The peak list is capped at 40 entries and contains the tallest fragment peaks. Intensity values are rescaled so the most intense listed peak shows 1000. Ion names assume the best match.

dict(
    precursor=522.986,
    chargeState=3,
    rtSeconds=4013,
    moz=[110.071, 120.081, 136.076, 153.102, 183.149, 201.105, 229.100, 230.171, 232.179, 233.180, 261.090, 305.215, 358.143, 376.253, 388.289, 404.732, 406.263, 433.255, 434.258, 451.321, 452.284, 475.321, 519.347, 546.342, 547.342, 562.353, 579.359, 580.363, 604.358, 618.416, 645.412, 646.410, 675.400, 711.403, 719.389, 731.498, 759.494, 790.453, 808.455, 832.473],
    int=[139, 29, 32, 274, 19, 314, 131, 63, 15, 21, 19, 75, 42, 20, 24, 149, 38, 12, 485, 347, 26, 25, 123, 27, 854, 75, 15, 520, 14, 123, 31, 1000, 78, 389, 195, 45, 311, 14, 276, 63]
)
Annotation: 451.321: y1+ +K[+304.2071], 580.363: y2+ +E, 711.403: y3+ +M, 808.455: y4+ +P, 404.732: y4++, 434.258: b1+ +[+304.2071]-E, 547.342: b2+ +I, 646.410: b3+ +V, 759.494: b4+ +L, 562.353: y2-H2O+, 790.453: y4-H2O+, 406.263: a1+, 519.347: a2+, 618.416: a3+, 731.498: a4+, 201.105: internal PM-CO, 229.100: internal PM, 261.090: internal ME, 358.143: internal PME, 305.215: tag ion
Call: [+304.2071]-EIVLPMEK[+304.2071] (very strong, 99%)
Mods: a TMTpro tag on the N-terminus and a TMTpro tag on K8
Explained intensity: 83%
Backbone bonds with an ion: 7 of 7
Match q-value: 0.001
Species: Homo sapiens
Neutral mass: 1565.936 Da

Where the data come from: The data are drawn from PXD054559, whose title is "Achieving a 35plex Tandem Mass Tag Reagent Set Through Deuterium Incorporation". Origin (species): Homo sapiens. Recorded for this sample: material: cells. The peptides come from proteins digested with trypsin. Fragmentation by HCD.